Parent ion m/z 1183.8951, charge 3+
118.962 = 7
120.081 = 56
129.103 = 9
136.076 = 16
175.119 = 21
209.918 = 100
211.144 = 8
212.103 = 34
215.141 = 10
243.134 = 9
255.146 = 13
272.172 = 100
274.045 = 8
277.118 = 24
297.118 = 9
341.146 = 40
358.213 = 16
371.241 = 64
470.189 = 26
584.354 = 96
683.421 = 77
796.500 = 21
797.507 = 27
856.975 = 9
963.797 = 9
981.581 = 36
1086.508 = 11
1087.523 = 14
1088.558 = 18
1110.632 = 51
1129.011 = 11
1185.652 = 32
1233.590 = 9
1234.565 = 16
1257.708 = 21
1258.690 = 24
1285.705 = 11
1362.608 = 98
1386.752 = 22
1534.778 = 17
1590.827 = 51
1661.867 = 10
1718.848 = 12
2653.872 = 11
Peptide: GQFGHVW[Dioxidation]IEFEPNEEGAGFEFENAIVGGVVPR
Probability: 35%
Also possible: other, 65%
Precursor neutral mass: 3548.663 Da
Fragment ions: 120.08: Imm-F | 175.12: y1 | 212.10: internal PN | 215.14: internal IE-CO | 243.13: internal IE | 255.15: y2-NH3 | 272.17: y2 | 277.12: internal EF | 341.15: internal EPN | 371.24: y3 | 470.19: internal EPNE | 584.35: y6 | 683.42: y7 | 796.50: y8 | 981.58: y10 | 1086.51: b9 | 1110.63: y11 | 1233.59: b10 | 1257.71: y12 | 1362.61: b11 | 1386.75: y13 | 1590.83: y15 | 1661.87: y16

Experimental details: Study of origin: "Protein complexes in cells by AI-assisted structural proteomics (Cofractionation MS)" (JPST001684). Species: Bacillus subtilis subsp. subtilis str. 168. The sample: strain: 168. Proteins were cut into peptides with trypsin. The peptides were measured on Q Exactive.